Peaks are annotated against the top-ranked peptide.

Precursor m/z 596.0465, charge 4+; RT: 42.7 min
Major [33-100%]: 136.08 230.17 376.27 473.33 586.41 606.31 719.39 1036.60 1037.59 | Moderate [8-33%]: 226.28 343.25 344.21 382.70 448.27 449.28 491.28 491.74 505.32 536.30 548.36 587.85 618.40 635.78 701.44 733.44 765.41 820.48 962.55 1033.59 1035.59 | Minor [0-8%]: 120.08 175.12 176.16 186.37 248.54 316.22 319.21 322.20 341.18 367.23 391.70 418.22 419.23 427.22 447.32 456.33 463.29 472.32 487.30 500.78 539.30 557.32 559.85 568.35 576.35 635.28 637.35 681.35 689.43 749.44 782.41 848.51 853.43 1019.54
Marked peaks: y1 +K(+229.16) at 376.27; y2 +E at 505.32; y3 +L at 618.40; y4 +M at 749.44; b1 +(+229.16)-H at 367.23; b4 +AQD at 681.35; b4^2 at 341.18; b5 +T at 782.41; b5^2 at 391.70; b6 +A at 853.43; b6^2 at 427.22; b7^2 +E at 491.74; b10^2 +GDD at 635.28; y2-18 at 487.30; b5-18^2 at 382.70; b6-18^2 at 418.22; Imm-Y at 136.08; tag ion at 230.17
Match: (+229.16)-HAQDTAEGDDVTYMLEK(+229.16)
Match probability: 99%
Not ruled out: none
Modified residues: a TMT 6/10/11-plex tag on the N-terminus and a TMT 6/10/11-plex tag on K17
Theoretical neutral mass: 2380.1622 Da
Precursor error: -2.2 ppm
Share of listed intensity explained: 28%
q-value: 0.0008
From protein: CTTNBP2 N-terminal-like protein (CTTNBP2NL, Q9P2B4)
Taxon: Homo sapiens
Measured neutral mass: 2380.157 Da
Order taken from the database: A2-D4, G8-D10, V11-Y13

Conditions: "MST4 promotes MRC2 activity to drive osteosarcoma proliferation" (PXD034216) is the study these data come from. Sampled organism(s): Homo sapiens. Sample details: strain: SaOS-2; material: osteosarcoma cells; tmt mix: MST4 overexpression and empty vector control, three replicates each. Digestion of the proteins employed trypsin. How were the spectra acquired? On Orbitrap Fusion, using HCD.